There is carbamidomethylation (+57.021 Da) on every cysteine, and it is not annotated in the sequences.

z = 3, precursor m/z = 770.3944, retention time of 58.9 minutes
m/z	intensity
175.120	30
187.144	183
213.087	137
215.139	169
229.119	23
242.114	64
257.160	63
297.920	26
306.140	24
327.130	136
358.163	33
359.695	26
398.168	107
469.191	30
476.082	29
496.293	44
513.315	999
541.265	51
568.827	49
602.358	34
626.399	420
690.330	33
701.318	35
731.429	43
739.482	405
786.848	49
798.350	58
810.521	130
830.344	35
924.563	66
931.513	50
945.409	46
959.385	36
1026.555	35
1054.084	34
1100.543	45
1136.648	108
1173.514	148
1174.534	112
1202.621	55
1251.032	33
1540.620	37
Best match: TLEN[Deamidated]ELDELDPDNALLPAGLR
Posterior probability: 0.90
Calculated monoisotopic mass: 2308.1434 Da; Intensity explained: 79%; Precursor neutral mass: 2308.161 Da
Marked peaks: 513.315 (y5), 626.399 (y6), 739.482 (y7), 187.144 (a2), 215.139 (b2), 1173.514 (b10), 213.087 (internal-DP), 327.130 (internal-PDN), 810.521 (y8), 1136.648 (y11), 398.168 (internal-PDNA), 924.563 (y9), 257.160 (y5²⁺), 798.350 (b7-H2O), 568.827 (y11²⁺), 945.409 (b8), 496.293 (y5-NH3), 358.163 (internal-LEN[Deamidated]), 175.120 (y1), 229.119 (internal-LD)

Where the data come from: The sample analysed here came from Homo sapiens. Digestion protease: trypsin. Precursor fragmentation: HCD.